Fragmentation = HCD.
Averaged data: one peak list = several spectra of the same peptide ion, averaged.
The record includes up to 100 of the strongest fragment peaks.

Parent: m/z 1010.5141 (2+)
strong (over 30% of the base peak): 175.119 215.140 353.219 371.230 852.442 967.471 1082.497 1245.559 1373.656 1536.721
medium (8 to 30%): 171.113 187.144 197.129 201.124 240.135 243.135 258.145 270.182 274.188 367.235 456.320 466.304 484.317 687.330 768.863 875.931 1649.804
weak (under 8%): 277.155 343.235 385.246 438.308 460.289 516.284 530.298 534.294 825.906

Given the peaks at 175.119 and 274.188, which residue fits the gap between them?
Gap 99.069: valine (V), residue mass 99.068.

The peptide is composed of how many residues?
17 residues long.

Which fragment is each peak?
* 175.119 = y1
* 274.188 = y2
* 460.289 = y4
* 852.442 = y7
* 967.471 = y8
* 1082.497 = y9
* 1245.559 = y10
* 1373.656 = y11
* 687.330 = y11^2
* 1536.721 = y12
* 768.863 = y12^2
* 1649.804 = y13
* 875.931 = y14^2
* 171.113 = b2
* 270.182 = b3
* 371.230 = b4
* 484.317 = b5
* 353.219 = b4-H2O
* 466.304 = b5-H2O
* 343.235 = a4
* 456.320 = a5
* 187.144 = int. TI-CO
* 197.129 = int. TI-H2O
* 201.124 = int. VT
* 215.140 = int. TI
* 240.135 = int. GVT-H2O
* 258.145 = int. GVT
* 277.155 = int. IY

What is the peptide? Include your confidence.
1. IGVTIYKYDDNFMSVVR 99%

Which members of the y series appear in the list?
y1, y2, y4, y7, y8, y9, y10, y11, y12, y13 and y14.

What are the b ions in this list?
b2, b3, b4 and b5.

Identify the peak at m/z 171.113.
Peak at m/z 171.113, assigned b2: the first 2 residues (IG), charge 1+.